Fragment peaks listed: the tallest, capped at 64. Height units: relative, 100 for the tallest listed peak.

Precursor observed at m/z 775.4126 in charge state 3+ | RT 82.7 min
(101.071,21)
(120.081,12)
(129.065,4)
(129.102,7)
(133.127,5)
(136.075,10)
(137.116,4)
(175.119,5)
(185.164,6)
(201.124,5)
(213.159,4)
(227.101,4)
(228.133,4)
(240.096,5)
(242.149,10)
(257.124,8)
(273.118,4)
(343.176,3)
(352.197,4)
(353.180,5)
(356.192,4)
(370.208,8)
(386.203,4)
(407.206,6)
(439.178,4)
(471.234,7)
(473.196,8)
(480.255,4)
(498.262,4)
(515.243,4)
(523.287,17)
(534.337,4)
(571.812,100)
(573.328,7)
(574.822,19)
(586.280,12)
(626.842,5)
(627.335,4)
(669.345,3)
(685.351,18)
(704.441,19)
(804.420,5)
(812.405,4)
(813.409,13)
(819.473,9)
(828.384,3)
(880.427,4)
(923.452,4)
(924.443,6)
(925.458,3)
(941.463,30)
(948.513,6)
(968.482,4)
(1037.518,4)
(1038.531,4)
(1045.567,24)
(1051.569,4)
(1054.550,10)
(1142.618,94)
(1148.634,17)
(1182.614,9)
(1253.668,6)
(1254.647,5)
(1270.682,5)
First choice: ISGQEAVQQLQPPEDGLFLVR (high)
PTMs: none | Mass error: -0.5 ppm | Share of listed intensity explained: 76% | Cleavages seen: 15 of 20 | Source protein: Megakaryocyte-associated tyrosine-protein kinase (MATK, P42679) | Residues: 127-147 | Protein's organism: Homo sapiens | Neutral mass: 2323.216 Da
Interpreted peaks:
m/z 101.071: Imm-Q
m/z 120.081: Imm-F
m/z 175.119: y_1+
m/z 185.164: internal LV-CO
m/z 201.124: b_2+
m/z 213.159: internal LV
m/z 227.101: internal PE
m/z 228.133: internal VQ
m/z 242.149: internal QL
m/z 257.124: internal QQ
m/z 273.118: internal SGQ
m/z 356.192: internal VQQ
m/z 370.208: internal QQL
m/z 386.203: b_4+
m/z 515.243: b_5+
m/z 523.287: y_9++
m/z 534.337: y_4+
m/z 571.812: y_10++
m/z 586.280: b_6+
m/z 626.842: y_11-H2O++
m/z 627.335: y_11-NH3++
m/z 685.351: b_7+
m/z 704.441: y_6+
m/z 813.409: b_8+
m/z 819.473: y_7+
m/z 923.452: b_9-H2O+
m/z 924.443: b_9-NH3+
m/z 941.463: b_9+
m/z 948.513: y_8+
m/z 1037.518: b_10-NH3+
m/z 1045.567: y_9+
m/z 1054.550: b_10+
m/z 1142.618: y_10+
m/z 1182.614: b_11+
m/z 1253.668: y_11-NH3+
m/z 1270.682: y_11+

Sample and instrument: Organism(s): Homo sapiens. Digestion of the proteins employed trypsin. Fragmented by HCD.